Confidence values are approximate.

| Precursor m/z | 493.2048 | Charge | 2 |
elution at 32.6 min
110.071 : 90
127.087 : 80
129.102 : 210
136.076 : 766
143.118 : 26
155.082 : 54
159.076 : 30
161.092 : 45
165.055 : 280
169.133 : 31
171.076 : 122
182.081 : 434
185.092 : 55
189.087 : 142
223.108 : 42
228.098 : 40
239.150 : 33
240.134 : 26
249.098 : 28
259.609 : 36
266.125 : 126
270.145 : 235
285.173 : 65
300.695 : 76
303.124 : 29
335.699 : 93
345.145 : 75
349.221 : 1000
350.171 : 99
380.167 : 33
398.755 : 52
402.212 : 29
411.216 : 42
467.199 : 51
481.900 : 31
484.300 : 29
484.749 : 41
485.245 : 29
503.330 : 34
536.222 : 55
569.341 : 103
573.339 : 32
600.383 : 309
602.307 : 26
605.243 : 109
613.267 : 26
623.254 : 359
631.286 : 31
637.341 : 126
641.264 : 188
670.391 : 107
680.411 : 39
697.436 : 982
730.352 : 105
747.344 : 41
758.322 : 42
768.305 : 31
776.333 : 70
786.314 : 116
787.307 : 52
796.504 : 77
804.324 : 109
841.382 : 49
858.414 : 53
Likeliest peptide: HQNSSSYY (99%)
PTMs: none
Calculated mass: 984.3937 Da
Mass error: +1.3 ppm
Share of listed intensity explained: 32%
Bond coverage: 5 of 7
Protein match: Transcription factor SOX-9 (SOX9, P48436)
Position in protein: 445-452
Species: Homo sapiens
Observed mass: 984.395 Da
Order taken from the database: H1-Q2
Identified fragments: 110.071 is Imm-H | 136.076 is Imm-Y | 182.081 is y1 | 249.098 is b2-NH3 | 266.125 is b2 | 345.145 is y2 | 380.167 is b3 | 467.199 is b4 | 536.222 is b5-H2O | 613.267 is a6 | 623.254 is b6-H2O | 641.264 is b6 | 776.333 is a7 | 786.314 is b7-H2O | 787.307 is b7-NH3 | 804.324 is b7
Further peaks fit a co-eluting peptide: KQVGSHPSF [z=2] - 350.171 is y3 | 631.286 is y6 | 637.341 is b6 | 730.352 is y7 | 858.414 is y8

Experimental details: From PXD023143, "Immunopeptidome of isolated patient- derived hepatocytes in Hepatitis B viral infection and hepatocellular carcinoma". Sample species: Homo sapiens. Sample conditions: extract: HLA-I bound peptides (immunoprecipitation). Take into account that no protease digestion was applied to these peptides. The measurements used Orbitrap Fusion Lumos as the mass spectrometer and HCD for fragmentation.